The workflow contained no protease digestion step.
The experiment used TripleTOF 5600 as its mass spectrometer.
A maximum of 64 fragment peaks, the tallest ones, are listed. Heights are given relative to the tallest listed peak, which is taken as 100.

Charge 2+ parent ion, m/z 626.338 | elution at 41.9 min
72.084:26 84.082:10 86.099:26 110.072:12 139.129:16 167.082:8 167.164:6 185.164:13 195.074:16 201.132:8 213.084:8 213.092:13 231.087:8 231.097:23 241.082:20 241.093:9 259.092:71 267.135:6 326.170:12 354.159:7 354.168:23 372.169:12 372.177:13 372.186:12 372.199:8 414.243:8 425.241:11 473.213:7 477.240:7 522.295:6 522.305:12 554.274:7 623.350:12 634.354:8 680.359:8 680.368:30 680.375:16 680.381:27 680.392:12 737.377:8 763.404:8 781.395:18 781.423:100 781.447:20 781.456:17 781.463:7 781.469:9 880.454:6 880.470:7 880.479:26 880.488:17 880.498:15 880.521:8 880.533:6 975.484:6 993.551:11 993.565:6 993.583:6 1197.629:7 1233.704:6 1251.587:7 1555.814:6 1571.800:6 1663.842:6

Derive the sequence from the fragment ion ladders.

With m/z 626.338 and charge 2+, the precursor has a neutral mass of 1250.661 Da.

From a start of water plus a proton (19.018), the y ions read from the C-terminal end:
y2 267.135: +248.117 = perhaps F + T (order unknown)
y4 522.305: +255.170 = perhaps R + V (order unknown)
y5 623.350: +101.045 = T
y6 680.375: +57.025 = G
y7 781.423: +101.048 = T
y8 880.488: +99.065 = V
y9 993.565: +113.077 = L/I
Mass difference, last y ion to MH+: 258.10 = a gap consistent with E + E

b series, read from the N-terminus, beginning at a proton (1.007):
b2 259.092: +258.085 = a gap consistent with E + E
b3 372.177: +113.085 = L/I

Partial sequence: <gap 258.085>LVTGT<gap 255.170><gap 248.117>. Each L may be isoleucine.

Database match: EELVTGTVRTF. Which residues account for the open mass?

258.085 Da is EE, whose residues add up to 258.085.
255.170 Da is VR, whose residues add up to 255.170.
248.117 Da is TF, whose residues add up to 248.116.
Whole peptide: calculated 1250.651 Da, measured 1250.661.

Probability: 0.99
Assigned peaks:
- L/I immonium, 86.099
- a2, 231.097
- b2-H2O, 241.082
- b2, 259.092
- y2, 267.135
- b3-H2O, 354.168
- b3, 372.177
- int(GTVR), 414.243
- y4, 522.305
- b5-H2O, 554.274
- y5, 623.350
- y6, 680.375
- y7-H2O, 763.404
- y7, 781.423
- y8, 880.488
- y9, 993.565